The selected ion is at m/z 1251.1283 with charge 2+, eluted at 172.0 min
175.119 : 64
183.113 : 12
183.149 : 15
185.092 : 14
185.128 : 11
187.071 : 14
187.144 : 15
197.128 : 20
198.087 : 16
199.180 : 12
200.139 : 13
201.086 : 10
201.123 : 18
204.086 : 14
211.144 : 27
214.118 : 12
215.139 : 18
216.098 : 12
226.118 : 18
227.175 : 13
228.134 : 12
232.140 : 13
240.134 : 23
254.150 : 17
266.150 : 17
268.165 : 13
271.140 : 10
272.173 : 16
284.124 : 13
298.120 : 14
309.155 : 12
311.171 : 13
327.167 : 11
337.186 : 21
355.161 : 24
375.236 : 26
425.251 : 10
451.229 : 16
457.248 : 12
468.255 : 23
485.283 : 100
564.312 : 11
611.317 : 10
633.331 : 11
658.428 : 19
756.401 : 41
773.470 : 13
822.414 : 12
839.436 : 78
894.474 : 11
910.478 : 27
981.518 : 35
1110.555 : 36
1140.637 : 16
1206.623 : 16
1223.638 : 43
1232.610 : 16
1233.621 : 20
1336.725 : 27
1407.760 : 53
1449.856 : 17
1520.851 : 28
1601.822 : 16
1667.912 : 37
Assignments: 175.119 = y1; 232.140 = y2; 485.283 = y5; 839.436 = y8; 910.478 = y9; 981.518 = y10; 1110.555 = y11; 1223.638 = y12; 1336.725 = y13; 1407.760 = y14; 1520.851 = y15; 1667.912 = y16; 216.098 = b3; 468.255 = y5-NH3; 822.414 = y8-NH3; 198.087 = b3-H2O; 185.128 = IA internal; 187.071 = GE internal; 199.180 = LL-CO internal; 201.086 = EA internal; 214.118 = GVG internal; 226.118 = PQ internal; 227.175 = LL internal; 240.134 = AAP internal; 254.150 = PGV internal; 284.124 = EPG internal; 311.171 = PGVG internal; 355.161 = PQE internal
Suggested sequence: ASGMGEDSVFIALLEAAPQEPGVGR
Estimated probability: 99%
Mods: none
Formula: C108H173N29O37S
Error: +6.1 ppm
Explained intensity: 58%

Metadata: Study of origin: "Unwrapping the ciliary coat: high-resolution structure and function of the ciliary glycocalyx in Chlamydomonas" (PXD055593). Sample species: Chlamydomonas reinhardtii. The study characterises the ciliary glycocalyx of Chlamydomonas reinhardtii, whose main component is the mucin-like glycoprotein FMG1B, using cryo-EM, cryo-ET and proteomics, and compares wild type with fmg1b and fmg1a-fmg1b mutants. The runs deposited here are in-source CID LC-MS/MS analyses of isolated cilia from the wild-type strain, used to identify N-glycosites of FMG1B. Sample conditions: strain: M32; genotype: wild type; material: isolated cilia. The digestion used trypsin. Fragmentation was carried out by HCD, with Q Exactive HF as the instrument.